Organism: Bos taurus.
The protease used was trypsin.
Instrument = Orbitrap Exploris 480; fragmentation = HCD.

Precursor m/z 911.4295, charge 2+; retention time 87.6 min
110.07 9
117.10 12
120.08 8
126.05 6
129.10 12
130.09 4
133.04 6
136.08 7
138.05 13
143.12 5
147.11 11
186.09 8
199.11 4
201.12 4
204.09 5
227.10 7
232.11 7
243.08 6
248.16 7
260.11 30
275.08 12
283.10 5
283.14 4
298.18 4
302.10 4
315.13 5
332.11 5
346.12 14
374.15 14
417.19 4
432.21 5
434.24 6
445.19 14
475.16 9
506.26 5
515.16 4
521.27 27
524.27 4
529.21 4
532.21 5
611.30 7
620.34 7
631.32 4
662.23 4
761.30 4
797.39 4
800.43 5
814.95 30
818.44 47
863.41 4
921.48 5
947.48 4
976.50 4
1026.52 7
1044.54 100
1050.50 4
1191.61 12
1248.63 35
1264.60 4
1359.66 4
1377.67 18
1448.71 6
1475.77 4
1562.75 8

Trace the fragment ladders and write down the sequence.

The precursor m/z of 911.4295 at charge 2+ translates to a neutral mass of 1820.844 Da.

Take water plus a proton (19.018) as the start and read the y series from the C-terminus:
y1 147.11: +128.09 = K
y2 248.16: +101.05 = T
y3 434.24: +186.08 = W
y4 521.27: +87.03 = S
y5 620.34: +99.07 = V
y7 818.44: +198.10 = maybe P + T; order not shown
y8 947.48: +129.04 = E
y9 1044.54: +97.06 = P
y10 1191.61: +147.07 = F
y11 1248.63: +57.02 = G
y12 1377.67: +129.04 = E
y13 1448.71: +71.04 = A
y14 1562.75: +114.04 = N
MH+ exceeds the last y ion by 259.10, corresponding to maybe C(+57.02) + V, or M + Q; order not shown

b fragments, read from the N-terminus, starting with one proton (1.007):
b2 260.11: +259.10 = maybe C(+57.02) + V, or M + Q; order not shown
b3 374.15: +114.04 = N
b4 445.19: +71.04 = A

These steps get as far as [259.10]NAEGFPE[198.10]VSWTK, leaving the gaps open.

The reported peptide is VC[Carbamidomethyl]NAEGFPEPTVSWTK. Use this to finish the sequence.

VC[Carbamidomethyl] accounts for the 259.10 gap (calc. 259.099).
PT accounts for the 198.10 gap (calc. 198.100).
Total: 1820.840 Da calculated, 1820.844 Da from the precursor.

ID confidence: 0.99
Peak annotations: 120.08 imm. F, 129.10 y1-H2O, 130.09 y1-NH3, 133.04 imm. C(cam), 147.11 y1, 186.09 int NA, 199.11 int PT, 201.12 int TV, 227.10 int PE, 232.11 a2, 248.16 y2, 260.11 b2, 275.08 int C[Carbamidomethyl]N, 298.18 int PTV, 315.13 int NAE, 346.12 int C[Carbamidomethyl]NA, 374.15 b3, 417.19 a4, 434.24 y3, 445.19 b4, 475.16 int C[Carbamidomethyl]NAE, 521.27 y4, 524.27 int PEPTV, 611.30 int PEPTVS, 620.34 y5, 761.30 b7-NH3, 800.43 y7-H2O, 818.44 y7, 947.48 y8, 1026.52 y9-H2O, 1044.54 y9, 1191.61 y10, 1248.63 y11, 1359.66 y12-H2O, 1377.67 y12, 1448.71 y13, 1562.75 y14